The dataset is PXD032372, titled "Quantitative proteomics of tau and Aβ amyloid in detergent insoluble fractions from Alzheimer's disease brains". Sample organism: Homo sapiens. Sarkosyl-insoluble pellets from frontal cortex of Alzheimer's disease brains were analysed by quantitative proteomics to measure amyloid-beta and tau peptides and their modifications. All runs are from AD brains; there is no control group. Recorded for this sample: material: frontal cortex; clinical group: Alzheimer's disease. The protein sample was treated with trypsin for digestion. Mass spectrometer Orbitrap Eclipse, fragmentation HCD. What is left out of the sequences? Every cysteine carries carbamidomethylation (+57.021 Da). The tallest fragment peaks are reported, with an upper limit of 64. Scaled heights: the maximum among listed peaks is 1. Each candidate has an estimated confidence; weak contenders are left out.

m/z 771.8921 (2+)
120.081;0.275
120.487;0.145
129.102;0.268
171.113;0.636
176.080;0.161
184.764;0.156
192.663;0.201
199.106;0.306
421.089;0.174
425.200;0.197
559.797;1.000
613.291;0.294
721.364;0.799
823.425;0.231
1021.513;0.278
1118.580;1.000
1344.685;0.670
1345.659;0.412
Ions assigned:
613.291,y(5)
823.425,y(7) +PL
1021.513,y(9) +PT
1118.580,y(10) +P
559.797,y(10)(2+)
1344.685,y(12) +PE
721.364,y(13)(2+) +P
199.106,b(2) +TP
425.200,b(4) +PE
171.113,a(2)
Peptide: TPPEPPTPLPPEDR
Confidence: highly likely
Chemical formula: C69H107N17O23
Monoisotopic mass: 1541.7726 Da
Precursor error: -1.9 ppm
Explained intensity: 75%
Cleavages seen: 6 of 13
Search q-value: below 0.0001
Species: Homo sapiens
Observed mass: 1541.770 Da